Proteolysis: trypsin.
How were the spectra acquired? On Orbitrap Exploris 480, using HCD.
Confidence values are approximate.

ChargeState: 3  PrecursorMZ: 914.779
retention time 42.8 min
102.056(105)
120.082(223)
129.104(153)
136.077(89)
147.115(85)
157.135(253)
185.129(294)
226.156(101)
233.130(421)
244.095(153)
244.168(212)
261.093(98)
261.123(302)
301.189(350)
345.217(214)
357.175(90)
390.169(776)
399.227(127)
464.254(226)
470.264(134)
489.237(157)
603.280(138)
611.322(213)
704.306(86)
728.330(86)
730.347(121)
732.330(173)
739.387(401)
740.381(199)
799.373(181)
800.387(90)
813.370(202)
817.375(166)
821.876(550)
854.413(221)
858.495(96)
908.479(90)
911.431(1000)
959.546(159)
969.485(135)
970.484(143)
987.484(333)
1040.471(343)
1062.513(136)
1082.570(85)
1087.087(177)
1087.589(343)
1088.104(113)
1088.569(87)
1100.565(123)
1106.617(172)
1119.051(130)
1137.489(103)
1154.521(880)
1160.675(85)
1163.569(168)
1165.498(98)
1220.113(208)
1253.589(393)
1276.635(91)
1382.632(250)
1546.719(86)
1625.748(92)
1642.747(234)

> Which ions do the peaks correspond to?
911.431 (y9), 1154.521 (y11), 390.169 (internal PYE), 821.876 (y15++), 233.130 (internal PY-CO), 739.387 (y7), 1253.589 (y12), 301.189 (y3), 1040.471 (y10), 987.484 (b10), 261.123 (internal PY), 185.129 (b2), 157.135 (a2), 1382.632 (y13), 1642.747 (y15), 464.254 (y4), 120.082 (Imm-F), 854.413 (y8), 611.322 (y5), 244.168 (y2), 813.370 (y15-NH3++), 799.373 (b8-H2O), 732.330 (internal PYEVNE), 817.375 (b8), 489.237 (internal PYEV), 129.104 (y1-H2O), 244.095 (internal NE), 970.484 (b10-H2O isotope), 603.280 (internal PYEVN), 1062.513 (y20-H2O++), 969.485 (b10-H2O), 470.264 (b5), 399.227 (b4), 1100.565 (b11), 730.347 (b7), 102.056 (Imm-E), 1137.489 (y11-NH3), 226.156 (y2-H2O), 261.093 (internal ME), 136.077 (Imm-Y), 147.115 (y1), 1082.570 (b11-H2O)

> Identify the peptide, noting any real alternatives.
ALVDAMESIGLPYEVNEGDGAFYGPK
Estimated confidence: 99%
Alternative assignments: none
Likely also present: TTPEGSIKPFEGKPEPGDLESELLFTETALVTPK (4+, m/z 915.24): 345.217 (y3), 858.495 (y8), 959.546 (y9), 1106.617 (y10)